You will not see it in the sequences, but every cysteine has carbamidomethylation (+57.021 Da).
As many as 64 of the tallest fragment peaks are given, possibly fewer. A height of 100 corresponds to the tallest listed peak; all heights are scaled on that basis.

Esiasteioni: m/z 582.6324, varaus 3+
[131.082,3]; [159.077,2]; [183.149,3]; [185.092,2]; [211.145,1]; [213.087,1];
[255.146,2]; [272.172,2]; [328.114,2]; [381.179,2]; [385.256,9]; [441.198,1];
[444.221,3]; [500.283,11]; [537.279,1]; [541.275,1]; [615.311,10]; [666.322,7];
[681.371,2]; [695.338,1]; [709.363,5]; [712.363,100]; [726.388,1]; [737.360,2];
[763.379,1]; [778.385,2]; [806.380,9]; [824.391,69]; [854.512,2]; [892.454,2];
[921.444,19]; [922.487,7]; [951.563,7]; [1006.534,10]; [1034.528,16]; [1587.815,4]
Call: SAERPPADPLPDDLPR [near certain, 99%]
Formula: C75H120N22O26
Monoisotopic mass: 1744.8744 Da
Intensity explained: 90%
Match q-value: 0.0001
From protein: Eukaryotic translation initiation factor 4B (LOC113503740, A0A7E5WMP7)
Species: Trichoplusia ni
What each peak is: 272.172 = y(2), 385.256 = y(3), 500.283 = y(4), 615.311 = y(5), 712.363 = y(6), 1587.815 = y(14), 159.077 = b(2), 444.221 = b(4), 541.275 = b(5), 709.363 = b(7), 824.391 = b(8), 921.444 = b(9), 1034.528 = b(10), 255.146 = y(2)-NH3, 695.338 = y(6)-NH3, 806.380 = b(8)-H2O, 131.082 = a(2), 681.371 = a(7), 1006.534 = a(10), 183.149 = int(PL-CO), 185.092 = int(DP-CO), 211.145 = int(PL), 213.087 = int(DP), 328.114 = int(PDD), 381.179 = int(PPAD), 441.198 = int(LPDD)

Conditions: The study's record names Spodoptera frugiperda and Trichoplusia ni. Sample conditions: strain: High Five; material: cells; extract: tryptic peptides, high pH reversed-phase prefractionated; method: MaxQuant Andromeda peak list, HCD FTMS. Digestion protease: trypsin. Fragment m/z values are singly charged equivalents where a charge could be assigned, and as recorded otherwise.